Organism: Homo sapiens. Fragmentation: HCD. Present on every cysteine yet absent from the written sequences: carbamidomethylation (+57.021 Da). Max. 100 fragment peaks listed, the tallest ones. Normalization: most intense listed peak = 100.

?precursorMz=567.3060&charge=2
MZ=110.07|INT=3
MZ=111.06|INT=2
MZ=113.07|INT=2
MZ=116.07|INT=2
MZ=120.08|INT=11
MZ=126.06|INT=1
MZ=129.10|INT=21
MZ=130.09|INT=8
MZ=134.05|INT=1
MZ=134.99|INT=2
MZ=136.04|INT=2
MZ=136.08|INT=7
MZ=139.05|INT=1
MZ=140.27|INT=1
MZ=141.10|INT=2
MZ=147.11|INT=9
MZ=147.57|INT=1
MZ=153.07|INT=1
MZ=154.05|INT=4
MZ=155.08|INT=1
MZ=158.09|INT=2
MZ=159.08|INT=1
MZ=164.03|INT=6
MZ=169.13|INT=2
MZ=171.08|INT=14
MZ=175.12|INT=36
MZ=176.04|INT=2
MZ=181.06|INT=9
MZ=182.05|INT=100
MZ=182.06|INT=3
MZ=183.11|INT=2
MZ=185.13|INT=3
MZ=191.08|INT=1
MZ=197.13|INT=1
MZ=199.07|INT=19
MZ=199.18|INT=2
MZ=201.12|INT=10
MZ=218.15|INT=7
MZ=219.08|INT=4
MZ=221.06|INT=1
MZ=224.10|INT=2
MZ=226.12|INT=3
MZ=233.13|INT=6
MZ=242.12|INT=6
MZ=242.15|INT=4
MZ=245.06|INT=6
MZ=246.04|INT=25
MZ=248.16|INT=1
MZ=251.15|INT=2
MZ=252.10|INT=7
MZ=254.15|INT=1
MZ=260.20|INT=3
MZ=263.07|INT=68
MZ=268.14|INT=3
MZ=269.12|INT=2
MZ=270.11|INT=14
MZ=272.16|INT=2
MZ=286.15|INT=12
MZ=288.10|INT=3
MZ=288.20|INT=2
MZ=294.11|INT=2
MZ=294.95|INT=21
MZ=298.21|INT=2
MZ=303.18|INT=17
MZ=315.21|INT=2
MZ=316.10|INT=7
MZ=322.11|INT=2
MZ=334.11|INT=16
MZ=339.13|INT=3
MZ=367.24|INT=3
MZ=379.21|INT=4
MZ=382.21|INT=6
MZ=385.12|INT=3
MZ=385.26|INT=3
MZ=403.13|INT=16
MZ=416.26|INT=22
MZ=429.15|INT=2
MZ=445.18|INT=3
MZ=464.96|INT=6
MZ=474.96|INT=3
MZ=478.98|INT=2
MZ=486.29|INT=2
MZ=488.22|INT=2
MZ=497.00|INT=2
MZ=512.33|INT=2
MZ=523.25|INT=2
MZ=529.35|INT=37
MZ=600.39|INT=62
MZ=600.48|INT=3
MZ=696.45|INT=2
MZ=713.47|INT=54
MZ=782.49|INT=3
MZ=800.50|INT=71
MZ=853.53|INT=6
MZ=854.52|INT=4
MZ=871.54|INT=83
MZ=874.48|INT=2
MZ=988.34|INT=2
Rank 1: DM[Oxidation]ASLALLQR, probability 0.99
Chemical formula: C47H84N14O16S; Calculated mass: 1132.5910 Da; Precursor mass error: +5.6 ppm; Intensity explained: 61%; Backbone bonds with an ion: 8 of 9; Stretches of unproven order: D1-M2
Fragment assignments: 158.09 [y1-NH3] | 159.08 [int. AS] | 175.12 [y1] | 183.11 [int. SL-H2O] | 185.13 [int. LA] | 191.08 [int. M[Oxidation]A-CO] | 199.07 [b2-CH4SO] | 201.12 [int. SL] | 219.08 [int. M[Oxidation]A] | 242.15 [int. LQ] | 245.06 [b2-H2O] | 254.15 [int. ASL-H2O] | 263.07 [b2] | 270.11 [b3-CH4SO] | 272.16 [int. ASL] | 286.15 [y2-NH3] | 298.21 [int. LAL] | 303.18 [y2] | 316.10 [b3-H2O] | 334.11 [b3] | 403.13 [b4-H2O] | 416.26 [y3] | 512.33 [y4-NH3] | 529.35 [y4] | 600.39 [y5] | 696.45 [y6-NH3] | 713.47 [y6] | 782.49 [y7-H2O] | 800.50 [y7] | 853.53 [y8-H2O] | 871.54 [y8]